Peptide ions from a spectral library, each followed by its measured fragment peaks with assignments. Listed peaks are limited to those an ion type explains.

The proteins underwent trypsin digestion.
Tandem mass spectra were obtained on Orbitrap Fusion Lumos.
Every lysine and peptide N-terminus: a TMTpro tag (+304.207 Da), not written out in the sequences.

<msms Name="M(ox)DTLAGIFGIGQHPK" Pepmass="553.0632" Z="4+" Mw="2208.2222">
<ions>
<pt mz="548.37" intensity="100" ion="y2"/>
<pt mz="594.35" intensity="41" ion="y8++"/>
<pt mz="451.32" intensity="39" ion="y1"/>
<pt mz="520.81" intensity="36" ion="y7++"/>
<pt mz="909.47" intensity="28" ion="b6"/>
<pt mz="668.32" intensity="25" ion="b3"/>
<pt mz="567.28" intensity="18" ion="b2"/>
<pt mz="120.08" intensity="18" ion="immonium F"/>
<pt mz="679.40" intensity="18" ion="y10++"/>
<pt mz="435.76" intensity="16" ion="y5++"/>
<pt mz="714.92" intensity="16" ion="y11++"/>
<pt mz="305.21" intensity="16" ion="cleaved tag"/>
<pt mz="343.22" intensity="14" ion="y3++"/>
<pt mz="685.43" intensity="14" ion="y3"/>
<pt mz="781.41" intensity="12" ion="b4"/>
<pt mz="845.46" intensity="12" ion="b6-CH4SO"/>
<pt mz="452.25" intensity="11" ion="b1"/>
<pt mz="650.31" intensity="11" ion="b3-H2O"/>
<pt mz="1022.55" intensity="8" ion="b7"/>
<pt mz="492.30" intensity="7" ion="y6++"/>
<pt mz="870.51" intensity="6" ion="y5"/>
</ions>
</msms>
Probability: 0.99

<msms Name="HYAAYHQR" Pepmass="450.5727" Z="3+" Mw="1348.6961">
<ions>
<pt mz="442.27" intensity="100" ion="b1"/>
<pt mz="136.08" intensity="76" ion="immonium Y"/>
<pt mz="414.28" intensity="29" ion="a1"/>
<pt mz="221.64" intensity="25" ion="b1++"/>
<pt mz="674.34" intensity="25" ion="y5"/>
<pt mz="745.37" intensity="21" ion="y6"/>
<pt mz="305.21" intensity="20" ion="cleaved tag"/>
<pt mz="440.24" intensity="19" ion="y3"/>
<pt mz="303.18" intensity="18" ion="y2"/>
<pt mz="908.43" intensity="16" ion="y7"/>
<pt mz="603.30" intensity="15" ion="y4"/>
<pt mz="338.69" intensity="15" ion="b3++"/>
<pt mz="657.30" intensity="10" ion="y5-NH3"/>
<pt mz="728.35" intensity="9" ion="y6-NH3"/>
<pt mz="372.17" intensity="8" ion="internal AYH"/>
</ions>
</msms>
Probability: 0.99

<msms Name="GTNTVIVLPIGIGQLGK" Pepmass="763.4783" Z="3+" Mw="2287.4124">
<ions>
<pt mz="508.34" intensity="100" ion="y2"/>
<pt mz="777.44" intensity="95" ion="b5"/>
<pt mz="890.53" intensity="65" ion="b6"/>
<pt mz="989.59" intensity="54" ion="b7"/>
<pt mz="678.37" intensity="48" ion="b4"/>
<pt mz="806.50" intensity="44" ion="y5"/>
<pt mz="1102.68" intensity="39" ion="b8"/>
<pt mz="621.42" intensity="36" ion="y3"/>
<pt mz="1186.75" intensity="35" ion="y9"/>
<pt mz="268.17" intensity="23" ion="internal PIG"/>
<pt mz="976.61" intensity="21" ion="y7"/>
<pt mz="451.32" intensity="20" ion="y1"/>
<pt mz="660.36" intensity="16" ion="b4-H2O"/>
<pt mz="381.25" intensity="13" ion="internal LPIG"/>
<pt mz="593.88" intensity="12" ion="y9++"/>
<pt mz="183.15" intensity="12" ion="internal LP-CO"/>
<pt mz="749.49" intensity="11" ion="y4"/>
<pt mz="566.33" intensity="10" ion="internal PIGIGQ"/>
<pt mz="577.33" intensity="9" ion="b3"/>
<pt mz="919.59" intensity="7" ion="y6"/>
<pt mz="211.14" intensity="7" ion="internal LP"/>
<pt mz="759.43" intensity="5" ion="b5-H2O"/>
<pt mz="789.48" intensity="5" ion="y5-NH3"/>
<pt mz="305.21" intensity="5" ion="cleaved tag"/>
<pt mz="732.46" intensity="4" ion="y4-NH3"/>
<pt mz="186.09" intensity="4" ion="internal GQ"/>
<pt mz="1089.70" intensity="4" ion="y8"/>
<pt mz="213.16" intensity="4" ion="internal VI"/>
<pt mz="961.60" intensity="3" ion="a7"/>
<pt mz="1169.72" intensity="3" ion="y9-NH3"/>
<pt mz="299.17" intensity="3" ion="internal IGQ"/>
<pt mz="862.53" intensity="3" ion="a6"/>
<pt mz="1074.69" intensity="3" ion="a8"/>
<pt mz="438.27" intensity="3" ion="internal PIGIG"/>
</ions>
</msms>
Probability: 0.99

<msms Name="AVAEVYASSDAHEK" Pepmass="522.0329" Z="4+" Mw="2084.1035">
<ions>
<pt mz="675.40" intensity="100" ion="b4"/>
<pt mz="451.32" intensity="56" ion="y1"/>
<pt mz="546.36" intensity="47" ion="b3"/>
<pt mz="580.36" intensity="44" ion="y2"/>
<pt mz="475.32" intensity="41" ion="b2"/>
<pt mz="305.21" intensity="35" ion="cleaved tag"/>
<pt mz="574.80" intensity="32" ion="y8++"/>
<pt mz="376.25" intensity="30" ion="b1"/>
<pt mz="539.28" intensity="28" ion="y7++"/>
<pt mz="359.21" intensity="28" ion="y3++"/>
<pt mz="656.33" intensity="28" ion="y9++"/>
<pt mz="774.47" intensity="27" ion="b5"/>
<pt mz="717.42" intensity="21" ion="y3"/>
<pt mz="495.76" intensity="10" ion="y6++"/>
<pt mz="394.73" intensity="10" ion="y4++"/>
</ions>
</msms>
Probability: 0.99